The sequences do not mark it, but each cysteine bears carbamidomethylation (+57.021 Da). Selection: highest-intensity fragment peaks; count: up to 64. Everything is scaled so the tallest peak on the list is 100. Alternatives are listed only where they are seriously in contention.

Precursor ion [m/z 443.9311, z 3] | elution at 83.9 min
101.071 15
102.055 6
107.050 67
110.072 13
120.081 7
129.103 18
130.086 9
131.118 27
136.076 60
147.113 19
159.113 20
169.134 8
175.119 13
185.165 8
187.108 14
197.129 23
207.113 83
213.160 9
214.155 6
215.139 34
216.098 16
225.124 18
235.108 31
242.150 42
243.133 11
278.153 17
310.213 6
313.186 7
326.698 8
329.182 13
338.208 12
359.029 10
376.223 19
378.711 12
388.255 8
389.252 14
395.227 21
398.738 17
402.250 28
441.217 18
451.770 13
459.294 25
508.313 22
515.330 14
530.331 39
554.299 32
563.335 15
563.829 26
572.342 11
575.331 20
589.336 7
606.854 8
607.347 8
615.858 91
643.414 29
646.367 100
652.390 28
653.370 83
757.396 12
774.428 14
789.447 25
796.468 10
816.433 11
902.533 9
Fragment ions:
175.119: y1
402.250: y3
515.330: y4
652.390: y5
326.698: y5(2+)
789.447: y6
395.227: y6(2+)
902.533: y7
451.770: y7(2+)
508.313: y8(2+)
572.342: y9(2+)
615.858: y10(2+)
187.108: b2
563.829: y9-NH3(2+)
606.854: y10-H2O(2+)
607.347: y10-NH3(2+)
159.113: a2
329.182: int SQL
101.071: immonium Q
110.072: immonium H
Rank 1: VSQLIHHLLNR (secure)
Mods: none
Calculated monoisotopic mass: 1328.7677 Da
Precursor mass error: +2.8 ppm
Share of listed intensity explained: 28%
Bond coverage: 9 of 10
Protein: HEAT repeat-containing protein 6 (HEATR6, Q6AI08)
Neutral mass: 1328.771 Da

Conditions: The sample originates from Homo sapiens. Sample details: material: glioblastoma cell line cells. The fragments were produced by HCD.